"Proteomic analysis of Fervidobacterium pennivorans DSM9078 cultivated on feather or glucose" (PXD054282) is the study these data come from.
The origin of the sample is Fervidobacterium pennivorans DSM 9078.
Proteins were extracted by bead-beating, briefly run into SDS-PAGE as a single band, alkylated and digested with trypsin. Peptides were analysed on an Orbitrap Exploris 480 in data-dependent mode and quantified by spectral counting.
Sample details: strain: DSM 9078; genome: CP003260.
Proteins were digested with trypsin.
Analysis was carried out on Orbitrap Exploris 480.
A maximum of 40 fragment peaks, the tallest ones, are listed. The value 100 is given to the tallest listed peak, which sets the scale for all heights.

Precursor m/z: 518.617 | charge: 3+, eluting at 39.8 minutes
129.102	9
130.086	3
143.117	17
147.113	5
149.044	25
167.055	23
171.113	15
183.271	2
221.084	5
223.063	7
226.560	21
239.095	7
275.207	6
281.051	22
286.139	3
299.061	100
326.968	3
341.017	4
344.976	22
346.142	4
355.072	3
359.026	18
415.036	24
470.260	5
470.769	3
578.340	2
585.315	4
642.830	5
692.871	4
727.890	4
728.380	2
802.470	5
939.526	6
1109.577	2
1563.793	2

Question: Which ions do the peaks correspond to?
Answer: 147.113 y1; 275.207 y2; 802.470 y7; 939.526 y8; 470.260 y8 2+; 585.315 y10 2+; 642.830 y11 2+; 727.890 y13 2+; 171.113 b2; 129.102 y1-H2O; 130.086 y1-NH3; 143.117 a2

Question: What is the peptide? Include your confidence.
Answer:
1. VAVDMVHEGLIDKK (prob. 99%)

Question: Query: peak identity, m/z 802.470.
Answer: That's y7 at m/z 802.470, in other words the last 7 residues (EGLIDKK), charge 1+.

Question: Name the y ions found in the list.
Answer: y1, y2, y7, y8, y10, y11 and y13.